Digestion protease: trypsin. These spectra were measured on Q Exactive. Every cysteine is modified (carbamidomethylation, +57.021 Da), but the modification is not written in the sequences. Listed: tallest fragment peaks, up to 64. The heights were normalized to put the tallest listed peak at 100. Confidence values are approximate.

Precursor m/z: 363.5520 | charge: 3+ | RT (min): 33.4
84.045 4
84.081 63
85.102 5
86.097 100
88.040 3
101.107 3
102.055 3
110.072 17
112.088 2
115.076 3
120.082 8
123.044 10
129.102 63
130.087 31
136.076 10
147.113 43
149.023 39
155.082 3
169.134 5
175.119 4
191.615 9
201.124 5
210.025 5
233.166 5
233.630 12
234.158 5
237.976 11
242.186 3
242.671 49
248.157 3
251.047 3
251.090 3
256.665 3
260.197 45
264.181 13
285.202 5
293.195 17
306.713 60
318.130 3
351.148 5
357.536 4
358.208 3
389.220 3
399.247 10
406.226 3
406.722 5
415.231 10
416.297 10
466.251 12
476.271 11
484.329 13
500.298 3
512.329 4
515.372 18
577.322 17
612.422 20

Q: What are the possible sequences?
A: RKNITTDLK, probability 99%

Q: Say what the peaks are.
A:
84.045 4 none
84.081 63 K-NH3 immonium
85.102 5 none
86.097 100 L/I immonium
88.040 3 D immonium
101.107 3 K immonium
102.055 3 none
110.072 17 none
112.088 2 R-NH3 immonium
115.076 3 none
120.082 8 none
123.044 10 none
129.102 63 y1-H2O
130.087 31 y1-NH3
136.076 10 none
147.113 43 y1
149.023 39 none
155.082 3 none
169.134 5 none
175.119 4 none
191.615 9 b3-NH3(2+)
201.124 5 none
210.025 5 none
233.166 5 none
233.630 12 none
234.158 5 none
237.976 11 none
242.186 3 y2-H2O
242.671 49 none
248.157 3 b4-NH3(2+)
251.047 3 none
251.090 3 none
256.665 3 b4(2+)
260.197 45 y2
264.181 13 none
285.202 5 b2
293.195 17 none
306.713 60 none
318.130 3 int(TTD)
351.148 5 none
357.536 4 none
358.208 3 none
389.220 3 none
399.247 10 b3
406.226 3 b7-H2O(2+)
406.722 5 b7-NH3(2+)
415.231 10 b7(2+)
416.297 10 none
466.251 12 none
476.271 11 y4
484.329 13 none
500.298 3 none
512.329 4 b4
515.372 18 none
577.322 17 y5
612.422 20 none